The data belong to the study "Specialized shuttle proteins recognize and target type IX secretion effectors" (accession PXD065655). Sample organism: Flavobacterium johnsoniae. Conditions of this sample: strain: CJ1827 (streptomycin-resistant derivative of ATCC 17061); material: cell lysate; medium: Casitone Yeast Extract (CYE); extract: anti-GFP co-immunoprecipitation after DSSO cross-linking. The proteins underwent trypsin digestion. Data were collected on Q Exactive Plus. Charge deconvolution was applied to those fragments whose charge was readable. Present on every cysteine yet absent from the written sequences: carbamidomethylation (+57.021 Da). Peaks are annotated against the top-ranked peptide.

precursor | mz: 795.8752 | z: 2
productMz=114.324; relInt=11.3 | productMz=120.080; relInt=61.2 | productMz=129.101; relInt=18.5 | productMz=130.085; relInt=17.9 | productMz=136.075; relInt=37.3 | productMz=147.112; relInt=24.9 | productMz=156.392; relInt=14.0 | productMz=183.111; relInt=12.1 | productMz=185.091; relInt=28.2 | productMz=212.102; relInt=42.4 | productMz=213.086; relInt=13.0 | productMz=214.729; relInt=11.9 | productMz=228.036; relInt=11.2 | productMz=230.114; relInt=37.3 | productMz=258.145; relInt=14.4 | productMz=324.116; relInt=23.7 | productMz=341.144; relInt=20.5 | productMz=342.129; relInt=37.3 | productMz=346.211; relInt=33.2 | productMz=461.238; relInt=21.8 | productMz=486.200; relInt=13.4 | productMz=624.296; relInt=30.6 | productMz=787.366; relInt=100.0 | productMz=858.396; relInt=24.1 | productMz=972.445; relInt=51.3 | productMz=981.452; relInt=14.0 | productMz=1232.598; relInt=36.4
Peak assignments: 787.366 [y6+], 120.080 [immonium F], 972.445 [y8+], 212.102 [b2-H2O+], 136.075 [immonium Y], 230.114 [b2+], 342.129 [b3-NH3+], 1232.598 [y10+], 346.211 [y3+], 624.296 [y5+], 147.112 [y1+], 858.396 [y7+], 461.238 [y4+], 341.144 [b3-H2O+], 129.101 [y1-H2O+], 130.085 [y1-NH3+], 258.145 [y2-NH3+], 213.086 [b2-NH3+]
Peptide call: QTEFLNAYYDAQK - confident, 99%
Theoretical neutral mass: 1589.7362 Da; Error: -0.2 ppm; Intensity explained: 82%; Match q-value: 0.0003; Residues the ladder does not order: Q1-T2, F4-L5, A11-Q12